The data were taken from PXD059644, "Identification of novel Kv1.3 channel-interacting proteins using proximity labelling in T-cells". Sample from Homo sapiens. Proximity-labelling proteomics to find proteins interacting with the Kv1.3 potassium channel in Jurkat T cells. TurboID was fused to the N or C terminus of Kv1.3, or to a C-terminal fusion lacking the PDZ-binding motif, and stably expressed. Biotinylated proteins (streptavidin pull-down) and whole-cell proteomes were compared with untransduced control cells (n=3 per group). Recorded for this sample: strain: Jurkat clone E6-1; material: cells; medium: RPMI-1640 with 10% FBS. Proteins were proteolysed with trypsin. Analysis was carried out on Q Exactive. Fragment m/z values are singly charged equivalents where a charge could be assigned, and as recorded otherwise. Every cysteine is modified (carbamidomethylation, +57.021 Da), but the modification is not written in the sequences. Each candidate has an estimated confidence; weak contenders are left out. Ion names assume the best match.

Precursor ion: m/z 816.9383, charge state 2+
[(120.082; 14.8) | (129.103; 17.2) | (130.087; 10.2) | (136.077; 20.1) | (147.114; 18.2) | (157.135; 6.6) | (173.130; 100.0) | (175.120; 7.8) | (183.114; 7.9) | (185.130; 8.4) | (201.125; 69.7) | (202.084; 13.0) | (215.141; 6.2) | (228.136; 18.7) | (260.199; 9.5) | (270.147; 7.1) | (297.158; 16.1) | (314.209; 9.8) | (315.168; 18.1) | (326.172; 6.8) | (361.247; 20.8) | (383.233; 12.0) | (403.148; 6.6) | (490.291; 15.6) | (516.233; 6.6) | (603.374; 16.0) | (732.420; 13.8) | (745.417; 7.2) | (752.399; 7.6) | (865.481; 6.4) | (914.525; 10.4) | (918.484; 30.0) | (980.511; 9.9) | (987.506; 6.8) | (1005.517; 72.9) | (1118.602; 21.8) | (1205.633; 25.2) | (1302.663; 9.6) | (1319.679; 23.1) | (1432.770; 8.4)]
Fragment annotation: y(1)-H2O = 129.103, y(1)-NH3 = 130.087, y(1) = 147.114, a(2) = 173.130, b(2)-H2O = 183.114, b(2) = 201.125, internal NS = 202.084, internal TL = 215.141, internal LN = 228.136, y(2) = 260.199, internal LNS-H2O = 297.158, b(3) = 314.209, internal LNS = 315.168, y(3) = 361.247, internal SGEE = 403.148, y(4) = 490.291, y(5) = 603.374, y(6) = 732.420, y(8) = 918.484, y(9)-H2O = 987.506, y(9) = 1005.517, y(10) = 1118.602, y(11) = 1205.633, y(12)-NH3 = 1302.663, y(12) = 1319.679, y(13) = 1432.770
Assignment: SILNSLSGEELETLK (0.99)
Formula: C70H121N17O27 | Calculated monoisotopic mass: 1631.8618 Da | Explained intensity: 82% | Cleavages seen: 12 of 14 | From protein: Protein FAM114A2 (FAM114A2, Q9NRY5) | Position in protein: 266-280 | Protein's organism: Homo sapiens | Observed mass: 1631.862 Da